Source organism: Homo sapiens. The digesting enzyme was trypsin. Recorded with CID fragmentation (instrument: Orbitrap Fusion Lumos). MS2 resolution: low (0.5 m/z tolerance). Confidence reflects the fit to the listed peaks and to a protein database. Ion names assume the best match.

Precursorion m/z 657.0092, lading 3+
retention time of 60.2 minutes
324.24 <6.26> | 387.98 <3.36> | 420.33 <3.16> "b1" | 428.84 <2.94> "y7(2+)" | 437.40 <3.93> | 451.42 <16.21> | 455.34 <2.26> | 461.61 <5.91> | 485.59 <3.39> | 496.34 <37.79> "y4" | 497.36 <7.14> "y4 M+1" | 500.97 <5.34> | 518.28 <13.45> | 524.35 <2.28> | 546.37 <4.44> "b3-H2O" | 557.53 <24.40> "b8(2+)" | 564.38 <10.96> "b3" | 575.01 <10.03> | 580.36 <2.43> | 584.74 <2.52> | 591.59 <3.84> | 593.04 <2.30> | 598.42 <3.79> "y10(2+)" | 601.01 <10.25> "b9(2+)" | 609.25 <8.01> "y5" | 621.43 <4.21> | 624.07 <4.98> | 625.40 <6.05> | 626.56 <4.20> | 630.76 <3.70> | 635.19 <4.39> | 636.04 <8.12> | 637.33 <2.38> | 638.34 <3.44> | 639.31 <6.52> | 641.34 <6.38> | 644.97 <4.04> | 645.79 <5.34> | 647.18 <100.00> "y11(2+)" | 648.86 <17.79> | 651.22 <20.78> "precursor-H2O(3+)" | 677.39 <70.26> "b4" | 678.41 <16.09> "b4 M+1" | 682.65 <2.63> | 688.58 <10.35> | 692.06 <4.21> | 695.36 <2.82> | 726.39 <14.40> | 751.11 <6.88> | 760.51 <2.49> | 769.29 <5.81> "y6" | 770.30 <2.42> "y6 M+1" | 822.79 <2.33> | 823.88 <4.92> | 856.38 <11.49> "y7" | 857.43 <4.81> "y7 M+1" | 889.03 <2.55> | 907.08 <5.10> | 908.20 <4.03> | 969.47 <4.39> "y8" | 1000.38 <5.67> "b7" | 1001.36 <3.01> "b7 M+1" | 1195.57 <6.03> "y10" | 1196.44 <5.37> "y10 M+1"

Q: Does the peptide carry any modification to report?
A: Yes. To report: a TMTpro tag on the N-terminus and carbamidomethylation on C10.

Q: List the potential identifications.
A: (tmtpro)-DGSLPPELSC(cam)IPSHR, confident

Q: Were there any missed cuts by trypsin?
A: There are none.

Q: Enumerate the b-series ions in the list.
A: b1, b3, b4, b7, b8 and b9.

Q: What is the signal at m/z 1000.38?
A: The peak at m/z 1000.38 is assigned to b7, which represents the first 7 residues (DGSLPPE), charge 1+.

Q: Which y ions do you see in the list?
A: y4, y5, y6, y7, y8, y10 and y11.